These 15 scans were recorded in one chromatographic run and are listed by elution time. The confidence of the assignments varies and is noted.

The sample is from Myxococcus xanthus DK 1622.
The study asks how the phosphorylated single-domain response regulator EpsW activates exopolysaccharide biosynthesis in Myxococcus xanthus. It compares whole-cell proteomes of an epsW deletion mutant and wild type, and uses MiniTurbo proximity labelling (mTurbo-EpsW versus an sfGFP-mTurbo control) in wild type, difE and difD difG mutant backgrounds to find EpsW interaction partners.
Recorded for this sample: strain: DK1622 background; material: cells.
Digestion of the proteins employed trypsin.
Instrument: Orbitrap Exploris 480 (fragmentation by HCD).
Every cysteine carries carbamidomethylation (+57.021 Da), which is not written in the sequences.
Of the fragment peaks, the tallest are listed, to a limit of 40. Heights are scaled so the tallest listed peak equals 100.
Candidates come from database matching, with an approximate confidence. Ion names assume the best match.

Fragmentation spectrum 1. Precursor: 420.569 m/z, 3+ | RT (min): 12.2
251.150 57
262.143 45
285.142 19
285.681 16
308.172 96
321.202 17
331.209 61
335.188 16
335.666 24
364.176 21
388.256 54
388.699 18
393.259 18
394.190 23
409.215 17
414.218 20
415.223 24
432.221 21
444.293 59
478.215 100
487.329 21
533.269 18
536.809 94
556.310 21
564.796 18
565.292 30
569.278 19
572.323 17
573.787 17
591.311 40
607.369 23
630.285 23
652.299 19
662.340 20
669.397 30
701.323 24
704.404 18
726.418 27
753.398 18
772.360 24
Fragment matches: 388.256 y4, 487.329 y5, 536.809 y11^2, 572.323 y12^2, 630.285 b6, 701.323 b7, 772.360 b8
Ranked matches:
1) DAGRTEAAVAAVK at M+1	90%
Elemental formula: C52H91N17O19

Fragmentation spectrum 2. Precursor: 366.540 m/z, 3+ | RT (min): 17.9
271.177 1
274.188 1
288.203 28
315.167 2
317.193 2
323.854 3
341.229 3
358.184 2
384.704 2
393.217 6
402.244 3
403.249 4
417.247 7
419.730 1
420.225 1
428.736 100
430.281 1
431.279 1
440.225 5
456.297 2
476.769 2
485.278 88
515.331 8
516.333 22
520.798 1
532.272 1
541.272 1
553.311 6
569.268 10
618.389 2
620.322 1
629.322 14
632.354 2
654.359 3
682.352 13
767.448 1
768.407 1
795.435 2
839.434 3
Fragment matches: 288.203 y2, 417.247 y3, 532.272 y4, 629.322 y5, 315.167 y5^2, 393.217 y6^2, 428.736 y7^2, 485.278 y8^2, 323.854 y8^3, 520.798 y9^2, 271.177 y2-NH3, 768.407 y6-NH3, 384.704 y6-NH3^2, 839.434 y7-NH3, 419.730 y7-H2O^2, 420.225 y7-NH3^2, 476.769 y8-NH3^2, 341.229 internal IAR, 440.225 internal ARPD
Ranked matches:
1) GAIARPDEIR	99%
Elemental formula: C46H80N16O15

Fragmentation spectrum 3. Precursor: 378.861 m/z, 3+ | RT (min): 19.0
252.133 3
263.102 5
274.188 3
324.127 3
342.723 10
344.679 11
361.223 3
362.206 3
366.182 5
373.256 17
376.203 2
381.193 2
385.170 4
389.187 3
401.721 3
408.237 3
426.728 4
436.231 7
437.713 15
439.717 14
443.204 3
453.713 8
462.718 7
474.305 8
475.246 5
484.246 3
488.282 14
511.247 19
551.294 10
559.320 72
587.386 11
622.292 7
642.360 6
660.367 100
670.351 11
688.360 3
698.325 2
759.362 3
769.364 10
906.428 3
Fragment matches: 381.193 y4, 551.294 y6, 688.360 y7, 344.679 y7^2, 437.713 y9^2, 511.247 y10^2
Ranked matches:
1) LFDAHGLGAHP	85%
2) other	15%
Elemental formula: C52H75N15O14

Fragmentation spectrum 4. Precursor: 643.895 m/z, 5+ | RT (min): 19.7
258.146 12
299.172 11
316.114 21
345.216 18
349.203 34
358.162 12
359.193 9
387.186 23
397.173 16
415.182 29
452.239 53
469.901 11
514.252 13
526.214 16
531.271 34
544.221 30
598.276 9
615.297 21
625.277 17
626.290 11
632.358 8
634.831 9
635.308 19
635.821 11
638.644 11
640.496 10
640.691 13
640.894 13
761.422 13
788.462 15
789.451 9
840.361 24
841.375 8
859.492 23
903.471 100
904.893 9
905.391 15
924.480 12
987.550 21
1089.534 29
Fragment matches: none
Ranked matches: not identified

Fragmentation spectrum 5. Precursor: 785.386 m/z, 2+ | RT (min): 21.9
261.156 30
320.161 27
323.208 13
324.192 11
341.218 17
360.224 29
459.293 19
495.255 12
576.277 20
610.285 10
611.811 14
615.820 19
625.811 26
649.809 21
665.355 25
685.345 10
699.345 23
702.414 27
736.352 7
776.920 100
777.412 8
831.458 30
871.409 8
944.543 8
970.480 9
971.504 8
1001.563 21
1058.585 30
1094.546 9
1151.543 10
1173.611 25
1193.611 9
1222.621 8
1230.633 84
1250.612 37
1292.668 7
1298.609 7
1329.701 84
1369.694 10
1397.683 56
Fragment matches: 320.161 y3, 1151.543 b12, 576.277 b12^2, 1250.612 b13, 625.811 b13^2, 1397.683 b14, 699.345 b14^2, 1298.609 y13-H2O, 649.809 y13-H2O^2, 1222.621 a13, 1369.694 a14
Ranked matches:
1) VPGGPNVRDDSGVFPG	60%
2) other	40%

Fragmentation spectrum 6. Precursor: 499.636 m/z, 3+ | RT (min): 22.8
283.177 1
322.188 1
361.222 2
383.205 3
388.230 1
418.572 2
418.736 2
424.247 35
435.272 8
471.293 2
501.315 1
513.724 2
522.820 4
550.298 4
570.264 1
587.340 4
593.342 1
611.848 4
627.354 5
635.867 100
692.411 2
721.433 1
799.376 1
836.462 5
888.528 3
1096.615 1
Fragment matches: 322.188 y2, 435.272 y3, 550.298 y4, 888.528 y7, 522.820 y8^2, 587.340 y9^2, 635.867 y10^2, 424.247 y10^3, 692.411 y11^2, 627.354 y10-NH3^2, 383.205 internal PER, 593.342 internal PERPI, 721.433 internal PERPIK
Ranked matches:
1) LIPERPIKDIFR	99%
Elemental formula: C70H117N19O17

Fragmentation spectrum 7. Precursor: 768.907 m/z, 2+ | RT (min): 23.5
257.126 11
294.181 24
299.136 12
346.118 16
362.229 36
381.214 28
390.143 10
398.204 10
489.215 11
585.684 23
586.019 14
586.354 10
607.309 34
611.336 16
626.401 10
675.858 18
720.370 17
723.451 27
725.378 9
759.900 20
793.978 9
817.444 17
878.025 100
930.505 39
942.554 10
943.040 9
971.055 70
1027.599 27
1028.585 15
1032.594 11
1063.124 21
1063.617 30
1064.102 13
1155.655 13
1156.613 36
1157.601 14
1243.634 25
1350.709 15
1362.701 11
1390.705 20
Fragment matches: 294.181 y2, 381.214 y3, 607.309 y5, 817.444 y7, 611.336 y10^2, 1350.709 y11, 675.858 y11^2, 720.370 b6, 930.505 b8, 1243.634 b11, 1390.705 b12, 1362.701 a12, 759.900 prec-H2O^2
Ranked matches:
1) SVETFRPLPESFK	99%
Elemental formula: C71H109N17O21

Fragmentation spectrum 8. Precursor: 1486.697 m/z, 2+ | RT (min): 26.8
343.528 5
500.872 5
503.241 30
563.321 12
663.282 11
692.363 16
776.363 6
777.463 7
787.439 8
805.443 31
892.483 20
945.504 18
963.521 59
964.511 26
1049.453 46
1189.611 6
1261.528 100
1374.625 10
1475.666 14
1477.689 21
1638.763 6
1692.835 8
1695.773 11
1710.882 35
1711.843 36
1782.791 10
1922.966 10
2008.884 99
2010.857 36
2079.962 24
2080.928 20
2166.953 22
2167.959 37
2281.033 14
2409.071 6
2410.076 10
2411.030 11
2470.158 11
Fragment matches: 503.241 y4, 663.282 y5, 776.363 y6, 1049.453 y9, 1261.528 y11, 1374.625 y12, 1475.666 y13, 1695.773 y15, 1782.791 y16, 2008.884 y18, 2166.953 y20, 2409.071 y22, 563.321 b5, 692.363 b6, 805.443 b7, 892.483 b8, 963.521 b9, 1189.611 b11, 1710.882 b16, 1922.966 b18, 787.439 b7-H2O, 945.504 b9-H2O, 1692.835 b16-H2O, 1477.689 prec-NH3^2, 2167.959 y20 iso1, 2410.076 y22 iso1
Ranked matches:
1) SKIYAELSAPESGYTIPDGSELCPACR at M+1	99%
Elemental formula: C127H199N33O45S2

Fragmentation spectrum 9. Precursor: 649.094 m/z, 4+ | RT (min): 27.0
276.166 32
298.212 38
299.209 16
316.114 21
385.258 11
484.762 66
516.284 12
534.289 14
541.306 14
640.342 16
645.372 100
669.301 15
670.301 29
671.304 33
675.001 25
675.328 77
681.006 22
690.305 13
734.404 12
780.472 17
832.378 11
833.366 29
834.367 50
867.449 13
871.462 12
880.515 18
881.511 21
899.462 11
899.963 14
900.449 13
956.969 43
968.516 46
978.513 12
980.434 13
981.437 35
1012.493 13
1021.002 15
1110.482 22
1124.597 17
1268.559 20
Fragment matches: 645.372 y5, 734.404 y12^2, 899.462 y16^2, 956.969 y17^2, 1021.002 y18^2, 681.006 y18^3, 298.212 b3, 1012.493 y18-NH3^2, 899.963 y16^2 iso1
Ranked matches:
1) LLAVGVQN(+0.98)GASDIHFRPGDPPIYR	85%
2) other	15%
Elemental formula: C117H181N33O34

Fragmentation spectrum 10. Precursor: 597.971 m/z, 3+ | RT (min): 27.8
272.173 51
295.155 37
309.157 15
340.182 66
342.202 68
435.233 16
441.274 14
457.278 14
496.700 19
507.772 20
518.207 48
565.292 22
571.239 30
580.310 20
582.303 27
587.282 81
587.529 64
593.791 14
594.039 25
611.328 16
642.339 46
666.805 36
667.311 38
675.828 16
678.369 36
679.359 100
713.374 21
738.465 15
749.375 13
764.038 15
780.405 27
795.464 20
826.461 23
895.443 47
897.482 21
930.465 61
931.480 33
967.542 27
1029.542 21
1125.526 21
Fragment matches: 272.173 y2, 435.233 y3, 582.303 y4, 679.359 y5, 340.182 y5^2, 780.405 y6, 895.443 y7, 1125.526 y9, 675.828 y11^2, 342.202 b3, 441.274 b4, 666.805 y11-H2O^2, 667.311 y11-NH3^2, 571.239 internal PQTED
Ranked matches:
1) VLEVPQTEDTPFYPR at M+1	99%
Elemental formula: C82H123N19O26

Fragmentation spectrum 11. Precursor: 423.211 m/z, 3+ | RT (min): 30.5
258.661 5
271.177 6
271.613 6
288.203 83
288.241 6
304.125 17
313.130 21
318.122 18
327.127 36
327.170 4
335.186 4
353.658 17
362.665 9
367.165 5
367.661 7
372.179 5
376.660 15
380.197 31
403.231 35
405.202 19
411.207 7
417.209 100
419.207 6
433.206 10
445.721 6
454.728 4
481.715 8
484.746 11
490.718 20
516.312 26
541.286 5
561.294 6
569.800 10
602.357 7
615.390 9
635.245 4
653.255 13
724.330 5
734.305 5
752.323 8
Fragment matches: 288.203 y2, 403.231 y3, 516.312 y4, 258.661 y4^2, 615.390 y5, 484.746 y8^2, 541.286 y9^2, 569.800 y10^2, 653.255 b6, 752.323 b7, 271.177 y2-NH3, 561.294 y10-NH3^2, 635.245 b6-H2O, 734.305 b7-H2O, 724.330 a7, 417.209 prec-H2O^3
Ranked matches:
1) EGISVEVLDLR, carrying a calcium ion in place of two protons (+37.947 Da) at an undetermined site	90%

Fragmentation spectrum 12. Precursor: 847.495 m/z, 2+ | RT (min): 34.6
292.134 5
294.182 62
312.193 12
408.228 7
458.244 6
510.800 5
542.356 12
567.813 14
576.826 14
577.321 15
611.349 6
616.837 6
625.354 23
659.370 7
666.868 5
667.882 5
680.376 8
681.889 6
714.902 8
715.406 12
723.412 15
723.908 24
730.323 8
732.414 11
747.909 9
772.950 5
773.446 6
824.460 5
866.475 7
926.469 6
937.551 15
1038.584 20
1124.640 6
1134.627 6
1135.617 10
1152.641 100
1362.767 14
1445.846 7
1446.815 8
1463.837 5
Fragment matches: 542.356 y5, 824.460 b8, 937.551 b9, 1038.584 b10, 1152.641 b11, 576.826 b11^2, 625.354 b12^2, 1362.767 b13, 681.889 b13^2, 1463.837 b14, 732.414 b14^2, 510.800 b10-H2O^2, 1134.627 b11-H2O, 1135.617 b11-NH3, 567.813 b11-H2O^2, 616.837 b12-NH3^2, 1446.815 b14-NH3, 723.412 b14-H2O^2, 723.908 b14-NH3^2, 772.950 b15-H2O^2, 773.446 b15-NH3^2, 1124.640 a11, 294.182 internal PLT-H2O, 312.193 internal PLT
Ranked matches:
1) LISRPEAGLTNPLTVL	90%
Elemental formula: C76H132N20O23

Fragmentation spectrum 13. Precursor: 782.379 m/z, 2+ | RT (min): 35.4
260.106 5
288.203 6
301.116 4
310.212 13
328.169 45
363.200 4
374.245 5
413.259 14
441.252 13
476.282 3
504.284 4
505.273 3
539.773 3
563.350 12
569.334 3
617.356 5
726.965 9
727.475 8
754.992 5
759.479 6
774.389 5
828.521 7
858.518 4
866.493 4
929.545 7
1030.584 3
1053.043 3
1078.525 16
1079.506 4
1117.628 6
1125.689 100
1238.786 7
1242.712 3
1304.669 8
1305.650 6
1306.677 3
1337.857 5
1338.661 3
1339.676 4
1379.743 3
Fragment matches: 288.203 y2, 504.284 y4, 617.356 y5, 858.518 y7, 929.545 y8, 1304.669 y11, 260.106 b2
Ranked matches:
1) MQDEMAQLLTDLR	85%
2) other	15%
Elemental formula: C64H110N18O23S2

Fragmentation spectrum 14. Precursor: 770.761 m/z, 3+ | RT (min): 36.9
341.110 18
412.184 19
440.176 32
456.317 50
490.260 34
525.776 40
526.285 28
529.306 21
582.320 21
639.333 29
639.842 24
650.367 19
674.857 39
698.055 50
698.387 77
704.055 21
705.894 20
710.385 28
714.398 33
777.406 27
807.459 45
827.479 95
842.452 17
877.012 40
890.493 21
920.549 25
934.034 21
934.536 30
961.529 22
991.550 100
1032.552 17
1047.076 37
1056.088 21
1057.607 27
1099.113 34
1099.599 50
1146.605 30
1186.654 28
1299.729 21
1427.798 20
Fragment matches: 456.317 y4, 807.459 y7, 920.549 y8, 1057.607 y9, 529.306 y9^2, 1186.654 y10, 1299.729 y11, 650.367 y11^2, 1427.798 y12, 714.398 y12^2, 827.479 y14^2, 877.012 y15^2, 934.034 y16^2, 991.550 y17^2, 704.055 y18^3, 1099.113 y19^2, 705.894 y12-NH3^2, 1047.076 y18-NH3^2, 934.536 y16^2 iso1
Ranked matches:
1) LSQN(+0.98)NVLLQLEHISTYPLVK	50%
2) LSQNN(+0.98)VLLQLEHISTYPLVK	45%
Localization is not certain.

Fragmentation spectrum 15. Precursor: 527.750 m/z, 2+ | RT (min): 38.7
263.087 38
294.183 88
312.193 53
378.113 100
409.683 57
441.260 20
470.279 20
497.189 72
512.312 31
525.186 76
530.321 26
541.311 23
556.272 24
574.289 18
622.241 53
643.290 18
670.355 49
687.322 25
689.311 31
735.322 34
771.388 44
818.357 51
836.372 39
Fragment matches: 530.321 y5, 263.087 b2, 378.113 b3, 525.186 b4, 622.241 b5, 735.322 b6, 836.372 b7, 512.312 y5-H2O, 818.357 b7-H2O, 497.189 a4, 294.183 internal PLT-H2O, 312.193 internal PLT
Ranked matches:
1) MMDFPLTLS	99%
Elemental formula: C47H75N9O14S2